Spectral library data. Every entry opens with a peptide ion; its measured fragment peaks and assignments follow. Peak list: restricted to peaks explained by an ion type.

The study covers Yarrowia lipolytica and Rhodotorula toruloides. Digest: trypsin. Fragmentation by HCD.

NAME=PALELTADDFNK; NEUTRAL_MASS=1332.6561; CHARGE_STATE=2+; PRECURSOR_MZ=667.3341
m/e              Intensity (%)    assignment
120.080          28               F immonium
129.101          40               y(1)-H2O
130.086          14               y(1)-NH3
141.101          67               a(2)
147.112          40               y(1)
169.096          97               b(2)
185.128          12               int AL
215.138          24               int LT
243.133          39               int LE
261.156          17               y(2)
282.180          45               b(3)
408.220          21               y(3)
411.224          63               b(4)
523.254          20               y(4)
524.310          24               b(5)
607.345          12               b(6)-H2O
709.312          42               y(6)
810.362          94               y(7)
923.449          71               y(8)
1034.478         13               y(9)-H2O
1052.488         81               y(9)
1165.571         100              y(10)
1236.611         49               y(11)
ID confidence: 99%

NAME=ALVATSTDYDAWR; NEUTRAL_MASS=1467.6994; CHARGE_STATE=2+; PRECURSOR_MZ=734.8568
m/e              Intensity (%)    assignment
136.076          4                Y immonium
143.117          4                int VA-CO
157.133          32               a(2)
171.112          6                int VA
173.091          3                int AT
175.118          7                y(1)
185.128          44               b(2)
213.159          3                int LV
254.149          4                int VAT-H2O
272.160          4                int VAT
284.196          42               b(3)
327.238          3                a(4)
355.233          10               b(4)
361.196          4                y(2)
432.235          11               y(3)
438.268          4                b(5)-H2O
456.281          5                b(5)
525.302          4                b(6)-H2O
557.746          3                y(9)^2+
584.257          11               y(10)-H2O^2+
633.789          13               y(11)-H2O^2+
690.338          3                y(12)-H2O^2+
710.324          16               y(5)
725.846          8                precursor-H2O^2+
825.351          20               y(6)
926.400          36               y(7)
1013.431         63               y(8)
1096.464         4                y(9)-H2O
1114.478         89               y(9)
1167.505         13               y(10)-H2O
1185.515         100              y(10)
1284.584         27               y(11)
ID confidence: 99%

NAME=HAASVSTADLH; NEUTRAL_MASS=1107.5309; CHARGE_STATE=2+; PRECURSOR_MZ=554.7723
m/e              Intensity (%)    assignment
110.070          100              H immonium
156.075          93               y(1)
181.107          25               a(2)
209.102          81               b(2)
262.127          21               b(3)-H2O
269.160          37               y(2)
280.139          22               b(3)
367.169          10               b(4)
466.232          9                b(5)
545.763          37               precursor-H2O^2+
643.297          15               y(6)
822.366          11               b(9)-H2O
829.400          26               y(8)
840.381          69               b(9)
882.434          11               y(9)-H2O
900.437          69               y(9)
953.460          32               b(10)
971.474          34               y(10)
ID confidence: 99%

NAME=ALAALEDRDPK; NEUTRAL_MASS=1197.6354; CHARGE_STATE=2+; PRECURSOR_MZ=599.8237
m/e              Intensity (%)    assignment
129.102          6                y(1)-H2O
130.086          1                y(1)-NH3
147.112          6                y(1)
157.133          8                a(2)
185.128          7                b(2)
226.155          7                y(2)-H2O
244.165          70               y(2)
256.165          6                b(3)
272.135          2                int DR
299.206          1                a(4)
327.203          4                b(4)
472.247          2                y(8)^2+
507.762          5                y(9)^2+
515.296          5                y(4)
630.318          3                y(5)
759.363          6                y(6)
872.446          9                y(7)
943.487          7                y(8)
955.484          100              b(9)
1014.520         11               y(9)
ID confidence: 99%